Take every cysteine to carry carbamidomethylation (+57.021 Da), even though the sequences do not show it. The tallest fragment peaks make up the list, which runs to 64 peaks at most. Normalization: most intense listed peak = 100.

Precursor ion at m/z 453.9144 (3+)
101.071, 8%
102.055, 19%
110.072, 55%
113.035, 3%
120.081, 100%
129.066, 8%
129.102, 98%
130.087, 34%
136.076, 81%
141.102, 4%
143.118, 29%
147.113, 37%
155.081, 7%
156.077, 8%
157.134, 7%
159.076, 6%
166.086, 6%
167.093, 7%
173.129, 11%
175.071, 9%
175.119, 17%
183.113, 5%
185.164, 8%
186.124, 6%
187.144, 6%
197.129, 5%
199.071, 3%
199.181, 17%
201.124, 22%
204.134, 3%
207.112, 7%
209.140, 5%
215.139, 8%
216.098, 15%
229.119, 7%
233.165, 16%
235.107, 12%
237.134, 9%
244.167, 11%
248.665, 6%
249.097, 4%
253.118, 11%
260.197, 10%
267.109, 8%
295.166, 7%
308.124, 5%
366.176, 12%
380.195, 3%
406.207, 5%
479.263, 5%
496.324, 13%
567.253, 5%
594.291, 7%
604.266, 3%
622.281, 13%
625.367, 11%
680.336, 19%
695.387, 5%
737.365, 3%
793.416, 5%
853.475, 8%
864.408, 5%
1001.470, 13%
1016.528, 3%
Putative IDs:
* KTNYDIEHVIK, 99%
Calculated monoisotopic mass: 1358.7194 Da; Intensity explained: 48%; Bonds covered: 7 of 10; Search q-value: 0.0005; Protein: Annexin A6 (Anxa6, P14824); Species: Mus musculus; Order not shown by the fragments: K1-Y4
Assignments:
102.055 → imm E
110.072 → imm H
129.102 → y1-H2O+
130.087 → y1-NH3+
136.076 → imm Y
147.113 → y1+
248.665 → y4++
260.197 → y2+
366.176 → internal EHV
380.195 → internal IEH
479.263 → internal IEHV
496.324 → y4+
594.291 → a5+
604.266 → b5-H2O+
622.281 → b5+
625.367 → y5+
853.475 → y7+
864.408 → b7+
1001.470 → b8+

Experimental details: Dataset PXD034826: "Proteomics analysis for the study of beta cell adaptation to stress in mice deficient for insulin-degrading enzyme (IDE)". Source species: Mus musculus. Recorded for this sample: strain: NOD; material: pancreatic islets. The proteins underwent trypsin digestion. What were the spectra measured on? timsTOF. The software merged each recognised isotope cluster into one peak at charge 1.